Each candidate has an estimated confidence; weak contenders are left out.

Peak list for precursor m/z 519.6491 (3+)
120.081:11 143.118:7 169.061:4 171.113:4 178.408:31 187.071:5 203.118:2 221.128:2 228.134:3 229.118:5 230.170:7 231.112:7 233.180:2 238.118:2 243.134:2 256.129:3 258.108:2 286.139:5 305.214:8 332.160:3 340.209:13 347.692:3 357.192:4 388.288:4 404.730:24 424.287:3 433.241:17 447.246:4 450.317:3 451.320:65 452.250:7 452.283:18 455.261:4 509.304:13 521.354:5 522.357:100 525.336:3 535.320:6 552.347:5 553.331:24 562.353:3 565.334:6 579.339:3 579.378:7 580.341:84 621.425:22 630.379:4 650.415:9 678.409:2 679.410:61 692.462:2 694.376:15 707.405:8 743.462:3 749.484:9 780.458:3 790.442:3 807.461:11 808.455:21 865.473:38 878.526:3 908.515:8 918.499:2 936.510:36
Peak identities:
m/z 451.320: y1
m/z 522.357: y2
m/z 621.425: y3
m/z 692.462: y4
m/z 749.484: y5
m/z 878.526: y6
m/z 553.331: y9^2+
m/z 452.283: b1
m/z 509.304: b2
m/z 580.341: b3
m/z 679.410: b4
m/z 808.455: b5
m/z 865.473: b6
m/z 936.510: b7
m/z 790.442: b5-18
m/z 918.499: b7-18
m/z 424.287: a1
m/z 552.347: a3
m/z 780.458: a5
m/z 908.515: a7
m/z 143.118: internal AV-28
m/z 169.061: internal EG-18
m/z 171.113: internal AV
m/z 187.071: internal EG
m/z 228.134: internal GAV
m/z 229.118: internal VE
m/z 258.108: internal EGA
m/z 286.139: internal VEG
m/z 120.081: Imm-F
m/z 305.214: tag ion
Call: [+304.2071]-FGAVEGAVAK[+304.2071]
Estimated probability: 99%
Alternatives: none
Calculated monoisotopic mass: 1555.9219 Da; Error: +2.3 ppm; Matched intensity: 71%; Cleavages seen: 9 of 9; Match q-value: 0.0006; From protein: Prostaglandin E synthase 2 (PTGES2, Q9H7Z7); Taxon: Homo sapiens; Order taken from the database: none

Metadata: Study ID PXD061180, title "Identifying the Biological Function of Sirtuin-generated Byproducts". The biological source of the sample is Homo sapiens. The sample: strain: HCT116; material: cell lysate; extract: soluble fraction after 48-58 °C heat gradient; multiplexed treatments: water control, O-acetyl-ADP-ribose, ADP-ribose, nicotinamide, NAD, AMP (1 mM each). Proteins were digested with trypsin. The measurements used Orbitrap Fusion Lumos as the mass spectrometer and HCD for fragmentation.